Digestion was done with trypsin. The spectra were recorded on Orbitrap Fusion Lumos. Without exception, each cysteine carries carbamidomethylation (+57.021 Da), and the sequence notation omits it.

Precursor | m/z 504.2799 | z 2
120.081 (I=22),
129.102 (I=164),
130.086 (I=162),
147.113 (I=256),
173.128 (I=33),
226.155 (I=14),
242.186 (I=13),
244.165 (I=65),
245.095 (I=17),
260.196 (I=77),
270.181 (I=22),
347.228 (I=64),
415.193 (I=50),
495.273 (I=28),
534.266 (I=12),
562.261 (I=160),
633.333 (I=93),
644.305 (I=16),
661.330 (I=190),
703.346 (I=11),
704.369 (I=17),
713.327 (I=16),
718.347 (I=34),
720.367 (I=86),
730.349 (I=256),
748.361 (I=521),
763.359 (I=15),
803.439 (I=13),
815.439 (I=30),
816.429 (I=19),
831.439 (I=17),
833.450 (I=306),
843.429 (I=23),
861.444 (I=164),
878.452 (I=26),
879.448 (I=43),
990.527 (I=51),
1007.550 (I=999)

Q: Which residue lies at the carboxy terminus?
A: That is lysine (K).

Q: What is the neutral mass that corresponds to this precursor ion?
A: Neutral mass: 1006.545 Da; formula: (m/z − 1.00728) × 2.

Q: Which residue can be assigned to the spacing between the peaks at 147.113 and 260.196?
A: The separation is 113.083, consistent with leucine or isoleucine (L/I) at residue mass 113.084.

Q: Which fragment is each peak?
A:
120.081 → Imm-F
129.102 → y1-H2O
130.086 → y1-NH3
147.113 → y1
242.186 → y2-H2O
260.196 → y2
347.228 → y3
415.193 → b3
495.273 → precursor-H2O^2
534.266 → a4
562.261 → b4
633.333 → a5
644.305 → b5-NH3
661.330 → b5
720.367 → a6
730.349 → b6-H2O
748.361 → b6
833.450 → a7
843.429 → b7-H2O
861.444 → b7
1007.550 → precursor

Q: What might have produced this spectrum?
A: REEFVSIK (confidence 99%)

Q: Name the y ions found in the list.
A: y1, y2 and y3.